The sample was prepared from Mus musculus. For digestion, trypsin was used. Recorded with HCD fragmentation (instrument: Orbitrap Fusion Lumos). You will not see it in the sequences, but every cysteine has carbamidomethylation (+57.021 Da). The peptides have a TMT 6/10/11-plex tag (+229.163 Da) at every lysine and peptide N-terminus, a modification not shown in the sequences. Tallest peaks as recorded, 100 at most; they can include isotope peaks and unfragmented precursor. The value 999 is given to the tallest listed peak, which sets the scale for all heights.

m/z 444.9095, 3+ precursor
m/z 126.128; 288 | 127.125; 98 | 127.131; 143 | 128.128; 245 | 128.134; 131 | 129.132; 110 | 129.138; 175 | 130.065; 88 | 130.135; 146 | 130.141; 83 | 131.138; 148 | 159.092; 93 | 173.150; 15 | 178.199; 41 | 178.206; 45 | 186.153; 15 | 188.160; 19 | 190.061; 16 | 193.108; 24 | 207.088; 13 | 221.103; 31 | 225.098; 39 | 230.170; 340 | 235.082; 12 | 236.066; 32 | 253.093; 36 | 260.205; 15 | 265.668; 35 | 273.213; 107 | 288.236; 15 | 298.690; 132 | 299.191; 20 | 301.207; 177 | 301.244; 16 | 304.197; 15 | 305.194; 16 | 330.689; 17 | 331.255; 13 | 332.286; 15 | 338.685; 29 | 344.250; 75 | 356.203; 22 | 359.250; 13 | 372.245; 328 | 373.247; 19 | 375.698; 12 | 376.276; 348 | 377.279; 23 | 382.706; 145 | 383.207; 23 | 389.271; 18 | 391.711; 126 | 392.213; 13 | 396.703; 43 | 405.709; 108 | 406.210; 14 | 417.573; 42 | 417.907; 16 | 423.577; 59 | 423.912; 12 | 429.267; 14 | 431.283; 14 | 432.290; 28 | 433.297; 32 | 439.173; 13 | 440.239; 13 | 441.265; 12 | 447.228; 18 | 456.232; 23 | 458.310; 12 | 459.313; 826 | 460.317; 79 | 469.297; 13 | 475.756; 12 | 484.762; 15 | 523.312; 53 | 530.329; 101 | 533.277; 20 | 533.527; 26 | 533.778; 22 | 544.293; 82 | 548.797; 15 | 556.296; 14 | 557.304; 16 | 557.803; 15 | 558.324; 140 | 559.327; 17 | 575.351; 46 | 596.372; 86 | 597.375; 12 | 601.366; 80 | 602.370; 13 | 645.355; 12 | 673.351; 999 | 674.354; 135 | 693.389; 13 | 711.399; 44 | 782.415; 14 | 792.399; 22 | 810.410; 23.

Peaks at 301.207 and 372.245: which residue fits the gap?
The gap amounts to 71.038; the matching residue is alanine (A) at residue mass 71.037.

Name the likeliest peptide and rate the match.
{"AAWDHM[Oxidation]K": 0.99}

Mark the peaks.
126.128 (reporter) | 127.125 (reporter) | 127.131 (reporter) | 128.128 (reporter) | 128.134 (reporter) | 129.132 (reporter) | 129.138 (reporter) | 130.135 (reporter) | 130.141 (reporter) | 131.138 (reporter) | 159.092 (W immonium) | 225.098 (internal DH-CO) | 230.170 (cleaved tag) | 253.093 (internal DH) | 273.213 (a1) | 298.690 (y3-CH4SO++) | 299.191 (y3-CH4SO++ iso1) | 301.207 (b1) | 330.689 (y3++) | 344.250 (a2) | 359.250 (y1-NH3) | 372.245 (b2) | 373.247 (b2 iso1) | 376.276 (y1) | 377.279 (y1 iso1) | 396.703 (b5-H2O++) | 405.709 (b5++) | 406.210 (b5++ iso1) | 423.577 (precursor-CH4SO+++) | 423.912 (precursor-CH4SO+++ iso1) | 439.173 (internal WDH) | 459.313 (y2-CH4SO) | 460.317 (y2-CH4SO iso1) | 523.312 (y2) | 530.329 (a3) | 558.324 (b3) | 559.327 (b3 iso1) | 596.372 (y3-CH4SO) | 597.375 (y3-CH4SO iso1) | 645.355 (a4) | 673.351 (b4) | 674.354 (b4 iso1) | 711.399 (y4-CH4SO) | 782.415 (a5) | 792.399 (b5-H2O) | 810.410 (b5)

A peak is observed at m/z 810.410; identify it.
That's b5 at m/z 810.410, in other words the first 5 residues (AAWDH), charge 1+.

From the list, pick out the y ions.
y1, y2 and y3.

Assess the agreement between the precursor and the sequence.
Calc. m/z 444.9093, error +0.4 ppm.

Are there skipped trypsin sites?
None.